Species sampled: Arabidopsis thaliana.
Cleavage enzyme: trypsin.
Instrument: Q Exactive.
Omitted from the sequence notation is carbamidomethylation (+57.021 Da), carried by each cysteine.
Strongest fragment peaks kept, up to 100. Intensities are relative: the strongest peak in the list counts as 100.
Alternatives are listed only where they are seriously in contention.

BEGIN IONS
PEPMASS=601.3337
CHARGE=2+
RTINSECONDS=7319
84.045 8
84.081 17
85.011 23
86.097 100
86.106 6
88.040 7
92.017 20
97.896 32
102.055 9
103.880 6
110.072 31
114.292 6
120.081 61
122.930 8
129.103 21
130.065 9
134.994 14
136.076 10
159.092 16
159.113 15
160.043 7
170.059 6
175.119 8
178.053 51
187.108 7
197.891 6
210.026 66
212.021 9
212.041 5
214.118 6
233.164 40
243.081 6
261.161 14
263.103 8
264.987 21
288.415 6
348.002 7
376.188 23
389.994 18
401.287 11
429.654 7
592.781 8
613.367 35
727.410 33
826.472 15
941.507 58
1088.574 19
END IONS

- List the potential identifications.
  IFDVNPDILR, probability 99%

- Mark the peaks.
  y1	175.119
y3	401.287
y5	613.367
y6	727.410
y7	826.472
y8	941.507
y9	1088.574
b2	261.161
b3	376.188
a2	233.164
internal VN	214.118
internal FD	263.103
immonium L/I	86.097
immonium D	88.040
immonium F	120.081

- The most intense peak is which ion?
  For m/z 86.097, the assignment is immonium L/I: the immonium ion of leucine or isoleucine.

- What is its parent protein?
  glucan endo-1,3-beta-D-glucosidase (AXX17_At3g50020, A0A178VAF7), residues 60 to 69 (not unique: other genes encoding it, 3).